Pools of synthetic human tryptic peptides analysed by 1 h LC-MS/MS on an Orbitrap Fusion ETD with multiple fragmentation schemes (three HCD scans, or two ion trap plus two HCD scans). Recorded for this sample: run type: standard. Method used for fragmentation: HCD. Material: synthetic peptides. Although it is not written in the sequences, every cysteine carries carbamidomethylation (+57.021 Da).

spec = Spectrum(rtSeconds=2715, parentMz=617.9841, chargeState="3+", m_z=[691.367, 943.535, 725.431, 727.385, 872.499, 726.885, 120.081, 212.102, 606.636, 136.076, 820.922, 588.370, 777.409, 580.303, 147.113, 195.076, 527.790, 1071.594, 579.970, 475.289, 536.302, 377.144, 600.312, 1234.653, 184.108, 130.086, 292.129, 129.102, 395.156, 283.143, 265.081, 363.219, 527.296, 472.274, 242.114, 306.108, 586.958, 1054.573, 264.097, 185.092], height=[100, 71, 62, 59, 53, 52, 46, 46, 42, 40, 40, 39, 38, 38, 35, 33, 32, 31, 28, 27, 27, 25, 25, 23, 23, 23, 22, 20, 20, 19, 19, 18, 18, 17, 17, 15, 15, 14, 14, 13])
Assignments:
- 147.113: y1
- 475.289: y4
- 588.370: y5
- 725.431: y6
- 363.219: y6^2+
- 872.499: y7
- 943.535: y8
- 472.274: y8^2+
- 1071.594: y9
- 536.302: y9^2+
- 1234.653: y10
- 691.367: y11^2+
- 726.885: y12^2+
- 777.409: y13^2+
- 820.922: y14^2+
- 579.970: y15^3+
- 212.102: b2
- 129.102: y1-18
- 130.086: y1-17
- 1054.573: y9-17
- 527.296: y9-18^2+
- 527.790: y9-17^2+
- 195.076: b2-17
- 184.108: a2
- 185.092: PS internal
- 292.129: YQ internal
- 120.081: F immonium
- 136.076: Y immonium
- 580.303: y15^3+ 13C
- 727.385: y12^2+ 13C
Best match: NPSTAFYQAFHLNTLK
Confidence: very strong
Elemental formula: C86H126N22O24
Theoretical neutral mass: 1850.9315 Da
Mass error: -0.6 ppm
Explained intensity: 84%
Order taken from the database: N13-L15